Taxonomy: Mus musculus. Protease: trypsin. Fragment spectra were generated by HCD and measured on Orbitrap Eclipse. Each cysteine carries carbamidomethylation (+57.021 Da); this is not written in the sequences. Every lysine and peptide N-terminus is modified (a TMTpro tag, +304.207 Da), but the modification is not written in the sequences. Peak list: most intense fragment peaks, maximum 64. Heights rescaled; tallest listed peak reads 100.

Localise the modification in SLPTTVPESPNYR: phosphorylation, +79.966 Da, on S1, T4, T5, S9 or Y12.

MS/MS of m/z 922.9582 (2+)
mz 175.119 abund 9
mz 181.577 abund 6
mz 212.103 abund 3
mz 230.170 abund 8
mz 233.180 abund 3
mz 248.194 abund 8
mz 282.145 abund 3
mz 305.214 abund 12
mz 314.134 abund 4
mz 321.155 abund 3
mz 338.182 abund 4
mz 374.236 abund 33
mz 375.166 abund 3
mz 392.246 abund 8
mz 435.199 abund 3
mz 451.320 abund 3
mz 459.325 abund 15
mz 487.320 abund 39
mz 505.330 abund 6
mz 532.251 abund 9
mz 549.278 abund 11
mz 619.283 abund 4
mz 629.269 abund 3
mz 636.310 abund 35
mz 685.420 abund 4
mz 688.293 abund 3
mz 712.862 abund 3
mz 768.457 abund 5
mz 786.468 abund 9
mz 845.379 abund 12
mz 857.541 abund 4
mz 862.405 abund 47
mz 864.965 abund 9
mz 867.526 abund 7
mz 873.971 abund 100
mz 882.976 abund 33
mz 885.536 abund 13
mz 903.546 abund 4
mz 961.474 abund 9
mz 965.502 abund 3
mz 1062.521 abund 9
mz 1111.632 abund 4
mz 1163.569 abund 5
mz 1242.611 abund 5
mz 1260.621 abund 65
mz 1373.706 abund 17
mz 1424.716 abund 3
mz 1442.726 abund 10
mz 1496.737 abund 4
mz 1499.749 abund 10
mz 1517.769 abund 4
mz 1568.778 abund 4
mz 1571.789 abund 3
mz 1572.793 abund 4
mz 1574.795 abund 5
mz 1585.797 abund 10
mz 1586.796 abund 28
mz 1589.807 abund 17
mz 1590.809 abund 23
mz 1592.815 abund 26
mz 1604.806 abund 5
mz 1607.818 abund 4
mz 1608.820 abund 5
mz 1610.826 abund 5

The answer is S1, corresponding to S(+79.97)LPTTVPESPNYR. Looking at y10 at 1163.569, y11 at 1260.621 and y12 at 1373.706, the match is with S1, not with T4. y9 at 1062.521, y11 at 1260.621 and y12 at 1373.706: consistent with S1, not with T5. y5 at 636.310, y7 at 862.405 and y11 at 1260.621: consistent with S1, not with S9.

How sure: 0.99
Assignments: 873.971 precursor-H3PO4 2+, 1260.621 y11, 862.405 y7, 487.320 b2-H3PO4, 636.310 y5, 1373.706 y12, 885.536 b6-H3PO4, 305.214 tag ion, 845.379 y7-NH3, 549.278 y4, 175.119 y1, 961.474 y8, 786.468 b5-H3PO4, 1062.521 y9, 532.251 y4-NH3, 1163.569 y10, 1242.611 y11-H2O, 338.182 y2, 619.283 y5-NH3, 685.420 b4-H3PO4, 1111.632 b8-H3PO4, 314.134 PES internal, 435.199 y3-NH3, 212.103 PN internal, 375.166 PNY internal, 688.293 PESPNY internal, 965.502 b6-H2O, 321.155 y2-NH3